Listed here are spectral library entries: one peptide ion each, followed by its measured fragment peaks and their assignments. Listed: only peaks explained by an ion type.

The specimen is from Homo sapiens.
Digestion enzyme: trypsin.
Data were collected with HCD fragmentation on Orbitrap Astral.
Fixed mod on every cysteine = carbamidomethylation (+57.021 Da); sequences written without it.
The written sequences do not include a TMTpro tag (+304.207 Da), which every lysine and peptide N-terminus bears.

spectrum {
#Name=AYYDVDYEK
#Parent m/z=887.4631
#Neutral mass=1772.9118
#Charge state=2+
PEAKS
136.076,15.2 <imm Y>
305.215,64.7 <intact tag>
330.130,8.5 <int(DVD)>
348.257,16.0 <a1>
376.251,86.3 <b1>
434.294,7.7 <y1-NH3>
451.318,53.6 <y1>
511.322,14.6 <a2>
539.316,55.4 <b2>
580.358,31.6 <y2>
674.381,8.4 <a3>
702.378,12.3 <b3>
743.425,77.6 <y3>
817.403,100.0 <b4>
858.455,28.8 <y4>
878.463,7.9 <prec-H2O++>
916.476,23.3 <b5>
957.517,15.9 <y5>
1031.503,46.0 <b6>
1072.550,15.7 <y6>
1194.564,12.6 <b7>
1235.604,15.2 <y7>
1323.607,22.4 <b8>
1398.687,8.3 <y8>
}
Conf.: very high, 99%

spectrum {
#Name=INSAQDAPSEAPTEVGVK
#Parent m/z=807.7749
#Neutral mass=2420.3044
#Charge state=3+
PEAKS
157.097,9.2 <int(VG)>
167.081,18.4 <int(PS-H2O)>
169.097,10.3 <int(AP)>
171.112,9.1 <int(PT-CO)>
181.097,21.1 <int(PT-H2O)>
185.092,23.6 <int(PS)>
199.107,10.7 <int(PT)>
244.092,20.1 <int(QD)>
286.142,6.0 <int(EVG)>
288.118,13.6 <int(SEA)>
296.124,23.5 <int(PSE-H2O)>
305.213,10.0 <intact tag>
310.139,18.0 <int(PTE-H2O)>
314.134,20.5 <int(PSE)>
315.130,9.9 <int(AQD)>
328.149,16.2 <int(PTE)>
385.172,30.7 <int(APSE)>
399.186,6.8 <int(EAPT)>
418.299,23.1 <b1>
427.218,9.5 <int(PTEV)>
451.320,91.4 <y1>
517.314,11.3 <y7++>
532.339,23.2 <b2>
550.390,25.1 <y2>
601.366,17.2 <b3-H2O>
607.412,100.0 <y3>
619.374,19.0 <b3>
690.408,39.1 <b4>
706.475,38.3 <y4>
709.395,8.0 <y11++>
818.471,15.4 <b5>
933.496,87.7 <b6>
936.567,8.2 <y6>
987.509,6.5 <b7-NH3>
1004.538,84.2 <b7>
1033.620,43.5 <y7>
1104.664,6.3 <y8>
1317.657,12.9 <b10>
1388.695,19.0 <b11>
}
Conf.: very high, 99%

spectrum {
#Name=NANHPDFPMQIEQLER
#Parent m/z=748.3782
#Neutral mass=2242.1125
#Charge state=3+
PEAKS
110.071,86.2 <imm H>
112.087,5.8 <imm R-NH3>
175.119,21.3 <y1>
185.091,8.6 <int(PD-CO)>
201.105,5.9 <int(PM-CO)>
213.086,42.5 <int(PD)>
229.099,12.1 <int(PM)>
305.214,9.7 <intact tag>
357.158,20.6 <int(PMQ)>
360.153,9.0 <int(PDF)>
371.200,13.9 <b4++>
417.246,6.7 <y3>
468.238,7.1 <b6-H2O++>
468.726,9.3 <b6-NH3++>
477.240,24.1 <b6++>
490.292,19.9 <b2>
545.307,13.9 <y4>
550.774,17.6 <b7++>
572.292,11.7 <y9++>
576.341,18.7 <a3>
599.298,15.7 <b8++>
604.338,90.5 <b3>
674.342,6.7 <y5>
713.402,10.1 <a4>
716.307,5.9 <int(PDFPMQ)>
724.369,11.9 <b4-NH3>
728.852,5.1 <b10++>
741.398,25.1 <b4>
751.867,11.1 <y12++>
785.390,5.4 <b11++>
787.436,16.5 <y6>
849.909,7.1 <b12++>
897.484,8.3 <y7-H2O>
898.462,6.2 <y7-NH3>
915.491,7.7 <y7>
953.469,5.9 <b6>
1046.535,21.0 <y8>
1126.552,7.8 <y9-NH3>
1143.580,100.0 <y9>
1290.651,50.9 <y10>
1405.674,9.0 <y11>
1485.696,5.2 <y12-NH3>
1502.725,48.3 <y12>
}
Conf.: very high, 99%

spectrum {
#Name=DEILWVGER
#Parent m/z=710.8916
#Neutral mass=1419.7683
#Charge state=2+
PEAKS
157.110,13.3 <y1-H2O>
175.118,100.0 <y1>
287.133,27.4 <y2-NH3>
344.155,19.1 <y3-NH3>
361.182,15.7 <y3>
460.250,14.5 <y4>
629.305,11.0 <y5-NH3>
662.364,17.0 <b3>
775.451,16.9 <b4>
1001.536,73.8 <y8>
}
Conf.: very high, 99%